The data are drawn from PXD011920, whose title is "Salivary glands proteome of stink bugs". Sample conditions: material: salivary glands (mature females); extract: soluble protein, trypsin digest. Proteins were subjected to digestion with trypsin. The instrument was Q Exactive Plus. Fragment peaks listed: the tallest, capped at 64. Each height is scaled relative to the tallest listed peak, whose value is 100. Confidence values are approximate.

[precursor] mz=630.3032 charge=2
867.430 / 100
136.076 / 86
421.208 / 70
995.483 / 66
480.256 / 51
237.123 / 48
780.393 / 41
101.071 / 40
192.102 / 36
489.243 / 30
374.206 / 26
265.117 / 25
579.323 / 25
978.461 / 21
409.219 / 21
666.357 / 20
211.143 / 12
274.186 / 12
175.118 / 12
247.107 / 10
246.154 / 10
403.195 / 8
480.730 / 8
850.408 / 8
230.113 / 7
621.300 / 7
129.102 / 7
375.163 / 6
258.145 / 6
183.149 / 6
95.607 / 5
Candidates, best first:
  YTQSNSVAYAR	0.99
Chemical formula: C54H82N16O19
Mass error: -1.9 ppm
Matched intensity: 86%
Cleavages seen: 9 of 10
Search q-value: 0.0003
Stretches of unproven order: Y1-T2
Explained peaks: imm. Q at 101.071 | imm. Y at 136.076 | y1 at 175.118 | int. TQ at 230.113 | a2 at 237.123 | y2 at 246.154 | b2-H2O at 247.107 | int. SVA at 258.145 | b2 at 265.117 | b3-H2O at 375.163 | y3 at 409.219 | int. SVAY at 421.208 | y4 at 480.256 | y9-H2O++ at 489.243 | y5 at 579.323 | prec-H2O++ at 621.300 | y6 at 666.357 | y7 at 780.393 | y8-NH3 at 850.408 | y8 at 867.430 | y9-NH3 at 978.461 | y9 at 995.483